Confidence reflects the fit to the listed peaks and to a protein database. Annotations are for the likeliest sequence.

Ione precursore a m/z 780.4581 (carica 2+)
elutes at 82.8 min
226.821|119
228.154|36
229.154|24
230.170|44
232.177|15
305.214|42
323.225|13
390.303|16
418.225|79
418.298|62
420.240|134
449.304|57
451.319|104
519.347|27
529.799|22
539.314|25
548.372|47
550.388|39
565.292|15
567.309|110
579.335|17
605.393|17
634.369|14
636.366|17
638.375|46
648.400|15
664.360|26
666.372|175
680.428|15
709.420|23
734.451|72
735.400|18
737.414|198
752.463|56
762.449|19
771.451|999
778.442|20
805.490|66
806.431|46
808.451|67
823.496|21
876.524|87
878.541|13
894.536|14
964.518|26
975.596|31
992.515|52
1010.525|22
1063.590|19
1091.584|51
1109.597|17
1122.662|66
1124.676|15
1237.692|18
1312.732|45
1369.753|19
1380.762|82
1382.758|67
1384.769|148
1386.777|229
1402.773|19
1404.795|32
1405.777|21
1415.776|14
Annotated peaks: 305.214 -> intact tag | 420.240 -> b1 | 451.319 -> y1 | 539.314 -> a2 | 550.388 -> y2 | 567.309 -> b2 | 666.372 -> b3 | 709.420 -> a4 | 734.451 -> y3-H2O | 737.414 -> b4 | 752.463 -> y3 | 771.451 -> parent-H2O 2+ | 805.490 -> y4-H2O | 808.451 -> b5 | 823.496 -> y4 | 894.536 -> y5 | 992.515 -> b6-H2O | 1010.525 -> b6 | 1091.584 -> b7-H2O | 1109.597 -> b7
Sequence: [+304.2071]-DFVAAW[+15.9949]VK[+304.2071]
Assignment confidence: fairly high
Molecular formula: C62[13C]14H116N12[15N]4O18
Calculated mass: 1558.9005 Da
Mass error: +0.8 ppm
Share of listed intensity explained: 56%
Backbone bonds with an ion: 7 of 7
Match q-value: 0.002
Order not shown by the fragments: none

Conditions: Digest: trypsin. Instrument used: Orbitrap Fusion Lumos.